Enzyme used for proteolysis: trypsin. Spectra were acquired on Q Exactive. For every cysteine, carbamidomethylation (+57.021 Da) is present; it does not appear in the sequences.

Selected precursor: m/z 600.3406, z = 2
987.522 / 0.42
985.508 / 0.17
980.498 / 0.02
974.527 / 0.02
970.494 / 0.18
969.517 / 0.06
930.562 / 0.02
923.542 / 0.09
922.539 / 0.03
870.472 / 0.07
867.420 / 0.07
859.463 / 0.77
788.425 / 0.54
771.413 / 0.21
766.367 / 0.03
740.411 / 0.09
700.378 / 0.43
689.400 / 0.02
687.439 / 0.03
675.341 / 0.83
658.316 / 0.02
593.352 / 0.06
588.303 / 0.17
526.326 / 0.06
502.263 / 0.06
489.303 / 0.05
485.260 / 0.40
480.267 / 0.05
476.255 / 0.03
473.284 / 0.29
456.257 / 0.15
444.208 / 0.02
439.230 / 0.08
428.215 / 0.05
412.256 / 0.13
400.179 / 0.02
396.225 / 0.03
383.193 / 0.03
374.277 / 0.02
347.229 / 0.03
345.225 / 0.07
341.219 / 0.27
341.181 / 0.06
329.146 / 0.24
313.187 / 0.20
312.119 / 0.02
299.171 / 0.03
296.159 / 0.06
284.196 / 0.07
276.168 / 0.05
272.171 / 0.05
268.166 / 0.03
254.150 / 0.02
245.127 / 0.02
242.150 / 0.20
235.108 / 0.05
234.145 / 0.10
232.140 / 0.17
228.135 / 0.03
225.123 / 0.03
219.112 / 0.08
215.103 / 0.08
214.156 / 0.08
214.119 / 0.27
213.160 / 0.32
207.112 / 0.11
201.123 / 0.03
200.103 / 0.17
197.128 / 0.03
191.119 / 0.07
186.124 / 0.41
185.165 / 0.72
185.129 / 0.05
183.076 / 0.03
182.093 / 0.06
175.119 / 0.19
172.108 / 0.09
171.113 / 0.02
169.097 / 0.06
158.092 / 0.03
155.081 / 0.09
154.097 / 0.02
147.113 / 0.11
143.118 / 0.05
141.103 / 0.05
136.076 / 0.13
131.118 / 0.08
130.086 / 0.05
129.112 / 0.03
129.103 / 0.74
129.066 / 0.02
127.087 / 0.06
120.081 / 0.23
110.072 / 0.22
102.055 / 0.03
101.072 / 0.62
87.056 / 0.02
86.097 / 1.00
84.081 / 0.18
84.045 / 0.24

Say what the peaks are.
  175.119 y1
  232.140 y2
  345.225 y3
  473.284 y4
  675.341 y6
  788.425 y7
  859.463 y8
  987.522 y9
  213.160 b2
  341.219 b3
  412.256 b4
  158.092 y1-NH3
  456.257 y4-NH3
  658.316 y6-NH3
  969.517 y9-H2O
  970.494 y9-NH3
  485.260 y9-H2O++
  185.165 a2
  143.118 internal LG-CO
  171.113 internal LG
  172.108 internal QA-CO
  185.129 internal AL
  200.103 internal QA
  201.123 internal LS
  214.156 internal LQ-CO
  242.150 internal LQ
  299.171 internal QLG
  313.187 internal LQA
  444.208 internal LSDQ
  84.045 Imm-Q-NH3
  86.097 Imm-L/I
  101.072 Imm-Q
  129.112 Imm-R

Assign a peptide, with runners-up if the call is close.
{"VLQALSDQLGR": "confident"}

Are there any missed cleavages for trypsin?
There are none.

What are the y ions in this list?
y1, y2, y3, y4, y6, y7, y8 and y9.

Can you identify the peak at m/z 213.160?
The ion at m/z 213.160 is b2, corresponding to the first 2 residues (VL), charge 1+.